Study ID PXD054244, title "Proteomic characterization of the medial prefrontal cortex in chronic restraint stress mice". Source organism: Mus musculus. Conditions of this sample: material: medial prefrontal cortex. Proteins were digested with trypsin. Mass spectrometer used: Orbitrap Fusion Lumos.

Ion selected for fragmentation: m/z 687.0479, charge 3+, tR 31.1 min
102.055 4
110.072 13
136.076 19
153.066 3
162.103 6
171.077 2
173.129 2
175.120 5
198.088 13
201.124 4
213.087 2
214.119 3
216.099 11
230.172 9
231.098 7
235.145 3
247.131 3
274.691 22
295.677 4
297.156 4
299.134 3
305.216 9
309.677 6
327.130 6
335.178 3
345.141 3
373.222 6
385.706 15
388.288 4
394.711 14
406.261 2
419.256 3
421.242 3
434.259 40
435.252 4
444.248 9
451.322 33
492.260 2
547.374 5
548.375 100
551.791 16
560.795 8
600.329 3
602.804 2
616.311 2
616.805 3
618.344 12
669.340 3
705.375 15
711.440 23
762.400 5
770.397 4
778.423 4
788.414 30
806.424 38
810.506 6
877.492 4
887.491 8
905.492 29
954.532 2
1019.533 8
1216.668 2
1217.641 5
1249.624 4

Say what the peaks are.
451.322 -> y1 | 548.375 -> y2 | 274.691 -> y2^2 | 711.440 -> y3 | 810.506 -> y4 | 434.259 -> b1 | 618.344 -> b3 | 705.375 -> b4 | 806.424 -> b5 | 905.492 -> b6 | 1019.533 -> b7 | 1249.624 -> b9 | 600.329 -> b3-H2O | 788.414 -> b5-H2O | 887.491 -> b6-H2O | 406.261 -> a1 | 877.492 -> a6 | 173.129 -> int. TV-CO | 198.088 -> int. NT-H2O | 201.124 -> int. TV | 213.087 -> int. TE-H2O | 214.119 -> int. VN | 216.099 -> int. NT | 231.098 -> int. TE | 327.130 -> int. NTE-H2O | 345.141 -> int. NTE | 102.055 -> immonium E | 136.076 -> immonium Y | 305.216 -> cleaved tag

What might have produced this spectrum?
1. [TMTpro]-EPSSTVNTEVYPK[TMTpro]	99%

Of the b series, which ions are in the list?
b1, b3, b4, b5, b6, b7 and b9.

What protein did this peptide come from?
Synaptosomal-associated protein 29 (Snap29, Q9ERB0), residues 181 to 193.

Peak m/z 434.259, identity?
m/z 434.259 is assigned as b1, that is, the first residue (E), charge 1+.